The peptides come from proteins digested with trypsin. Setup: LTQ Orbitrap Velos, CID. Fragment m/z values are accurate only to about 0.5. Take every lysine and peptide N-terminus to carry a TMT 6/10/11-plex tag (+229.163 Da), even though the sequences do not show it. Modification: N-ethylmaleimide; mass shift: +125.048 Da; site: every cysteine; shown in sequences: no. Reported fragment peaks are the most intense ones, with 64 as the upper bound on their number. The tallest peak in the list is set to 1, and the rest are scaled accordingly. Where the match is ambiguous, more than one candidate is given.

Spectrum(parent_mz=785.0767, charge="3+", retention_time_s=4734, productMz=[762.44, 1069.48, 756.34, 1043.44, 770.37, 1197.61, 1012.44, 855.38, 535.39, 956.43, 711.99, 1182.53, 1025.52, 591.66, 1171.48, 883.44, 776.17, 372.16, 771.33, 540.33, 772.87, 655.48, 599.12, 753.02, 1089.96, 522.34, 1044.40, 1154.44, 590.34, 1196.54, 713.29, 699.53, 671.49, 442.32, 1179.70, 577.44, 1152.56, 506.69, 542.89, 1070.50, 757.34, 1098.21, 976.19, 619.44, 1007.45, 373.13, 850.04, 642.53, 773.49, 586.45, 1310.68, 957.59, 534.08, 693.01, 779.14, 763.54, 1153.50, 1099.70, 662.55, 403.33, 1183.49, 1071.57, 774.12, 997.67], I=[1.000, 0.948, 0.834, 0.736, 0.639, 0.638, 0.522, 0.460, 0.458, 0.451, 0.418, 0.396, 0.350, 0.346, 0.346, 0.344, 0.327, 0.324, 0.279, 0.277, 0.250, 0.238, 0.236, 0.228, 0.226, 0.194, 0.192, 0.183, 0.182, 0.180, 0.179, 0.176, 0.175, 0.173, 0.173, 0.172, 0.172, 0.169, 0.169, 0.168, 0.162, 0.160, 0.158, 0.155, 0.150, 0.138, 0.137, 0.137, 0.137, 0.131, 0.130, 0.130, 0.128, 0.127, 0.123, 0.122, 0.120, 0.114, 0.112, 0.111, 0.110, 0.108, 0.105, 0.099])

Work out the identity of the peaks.
- y9 2+, 522.34
- b7 2+, 535.39
- y4, 540.33
- y10 2+, 586.45
- y12 2+, 671.49
- b10 2+, 699.53
- y6, 756.34
- y6 iso1, 757.34
- b4, 770.37
- b4 iso1, 771.33
- p-H2O 3+, 779.14
- b13 2+, 850.04
- y7, 855.38
- b5, 883.44
- y8, 956.43
- y8 iso1, 957.59
- b15 2+, 976.19
- b6, 1012.44
- b16 2+, 1025.52
- y9, 1043.44
- y9 iso1, 1044.40
- b7, 1069.48
- b7 iso1, 1070.50
- b17 2+, 1089.96
- y10, 1171.48
- b8, 1182.53
- b8 iso1, 1183.49
- b9, 1310.68

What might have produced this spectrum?
- LCAQLEGLQSTVTDHVER (confidence 0.99)

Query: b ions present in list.
b4, b5, b6, b7, b8, b9, b10, b13, b15, b16 and b17.

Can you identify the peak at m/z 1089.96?
m/z 1089.96 is identified as b17 2+, representing the first 17 residues (LCAQLEGLQSTVTDHVE), charge 2+.